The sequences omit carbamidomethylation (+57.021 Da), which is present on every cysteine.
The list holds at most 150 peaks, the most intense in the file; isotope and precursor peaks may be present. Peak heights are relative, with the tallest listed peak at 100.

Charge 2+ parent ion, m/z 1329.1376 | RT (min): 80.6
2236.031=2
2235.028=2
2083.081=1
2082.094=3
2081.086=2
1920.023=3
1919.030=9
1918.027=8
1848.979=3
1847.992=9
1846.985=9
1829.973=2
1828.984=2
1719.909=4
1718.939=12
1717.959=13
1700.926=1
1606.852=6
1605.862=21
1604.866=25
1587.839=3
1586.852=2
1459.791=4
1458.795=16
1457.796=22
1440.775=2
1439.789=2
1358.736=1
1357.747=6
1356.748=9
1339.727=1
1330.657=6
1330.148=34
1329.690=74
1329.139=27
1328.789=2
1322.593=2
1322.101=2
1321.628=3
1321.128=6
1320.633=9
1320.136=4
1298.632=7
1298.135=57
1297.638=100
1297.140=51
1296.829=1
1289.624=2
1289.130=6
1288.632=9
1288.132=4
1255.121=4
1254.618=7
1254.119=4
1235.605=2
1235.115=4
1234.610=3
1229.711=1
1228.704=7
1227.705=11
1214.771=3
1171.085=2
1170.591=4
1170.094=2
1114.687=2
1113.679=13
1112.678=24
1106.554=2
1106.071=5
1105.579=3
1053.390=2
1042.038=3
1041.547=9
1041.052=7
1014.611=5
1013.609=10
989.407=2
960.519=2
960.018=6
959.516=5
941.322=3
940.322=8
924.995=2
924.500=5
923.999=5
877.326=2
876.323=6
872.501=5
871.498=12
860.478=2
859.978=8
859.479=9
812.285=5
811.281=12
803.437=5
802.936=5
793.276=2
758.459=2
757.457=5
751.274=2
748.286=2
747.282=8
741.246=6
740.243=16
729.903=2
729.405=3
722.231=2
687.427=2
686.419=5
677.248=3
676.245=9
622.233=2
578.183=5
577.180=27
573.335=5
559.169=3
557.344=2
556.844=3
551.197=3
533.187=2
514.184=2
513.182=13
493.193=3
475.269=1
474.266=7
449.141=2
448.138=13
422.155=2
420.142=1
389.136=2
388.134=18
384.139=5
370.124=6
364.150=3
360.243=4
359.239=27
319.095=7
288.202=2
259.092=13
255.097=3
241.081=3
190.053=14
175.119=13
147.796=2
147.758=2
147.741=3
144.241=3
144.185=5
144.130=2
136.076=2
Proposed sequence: (+42.01)-M(+15.99)EEEYAELFTEEVKNALVDALR [near certain, 99%]
Modified residues: acetylation on the N-terminus and oxidation on M1
Molecular formula: C116H181N27O42S
Calculated monoisotopic mass: 2656.2578 Da
Precursor error: +1.1 ppm
Share of listed intensity explained: 76%
Cleavages seen: 19 of 21
Neutral mass: 2656.261 Da
Order taken from the database: E12-K14
Ion assignments:
y1	175.119
y2	288.202
y3	359.239
y4	474.266
y5	573.335
y6	686.419
y7	757.457
y8	871.498
y11	1227.705
y12	1356.748
y13	1457.796
y13^2+	729.405
y14	1604.866
y14^2+	802.936
y15	1717.959
y15^2+	859.479
y16	1846.985
y16^2+	923.999
y17	1918.027
y17^2+	959.516
y18	2081.086
y18^2+	1041.052
y19^2+	1105.579
y20^2+	1170.094
y21^2+	1234.610
b1	190.053
b2	319.095
b3	448.138
b4	577.180
b5	740.243
b6	811.281
b7	940.322
y12-NH3	1339.727
y13-H2O	1439.789
y13-NH3	1440.775
y14-H2O	1586.852
y14-NH3	1587.839
y15-NH3	1700.926
y16-H2O	1828.984
y16-NH3	1829.973
b2-CH4SO	255.097
b3-CH4SO	384.139
b4-CH4SO	513.182
b4-H2O	559.169
b5-CH4SO	676.245
b5-H2O	722.231
b6-CH4SO	747.282
b6-H2O	793.276
b7-CH4SO	876.323
b8-CH4SO	989.407
b19-CH4SO	2235.028
a3	420.142
precursor-CH4SO^2+	1297.140
precursor-H2O^2+	1320.136
precursor-NH3^2+	1320.633
precursor^2+	1329.139
int(EE-H2O)	241.081
int(EE)	259.092
int(EYA)	364.150
int(EEE-H2O)	370.124
int(EEE)	388.134
int(EEY)	422.155
int(EEYA)	493.193
int(EEEY)	551.197
imm Y	136.076
y3 iso1	360.243
int(EEE) iso1	389.136
b3 iso1	449.141
y4 iso1	475.269
b4-CH4SO iso1	514.184
b4 iso1	578.183
b5-CH4SO iso1	677.248
y6 iso1	687.427
y13^2+ iso1	729.903
b5 iso1	741.246
b6-CH4SO iso1	748.286
y7 iso1	758.459
y14^2+ iso1	803.437
b6 iso1	812.285
y15^2+ iso1	859.978
y15^2+ iso2	860.478
y8 iso1	872.501
b7-CH4SO iso1	877.326
y16^2+ iso1	924.500
y16^2+ iso2	924.995
b7 iso1	941.322
y17^2+ iso1	960.018
y17^2+ iso2	960.519
y18^2+ iso1	1041.547
y20^2+ iso1	1170.591
y20^2+ iso2	1171.085
y11 iso1	1228.704
y11 iso2	1229.711
y21^2+ iso1	1235.115
precursor-CH4SO^2+ iso1	1297.638
precursor-CH4SO^2+ iso2	1298.135
precursor-CH4SO^2+ iso3	1298.632
precursor-NH3^2+ iso1	1321.128
precursor-NH3^2+ iso2	1321.628
y12 iso1	1357.747
y13 iso1	1458.795
y13 iso2	1459.791
y14 iso1	1605.862
y16 iso1	1847.992
y17 iso1	1919.030
y17 iso2	1920.023
y18 iso1	2082.094
y18 iso2	2083.081
b19-CH4SO iso1	2236.031

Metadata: Recorded for this sample: organism: Metallosphaera javensis; material: whole cells; treatment: none (host monoculture). Enzyme: trypsin. Instrument and fragmentation method: Orbitrap Exploris 480, HCD.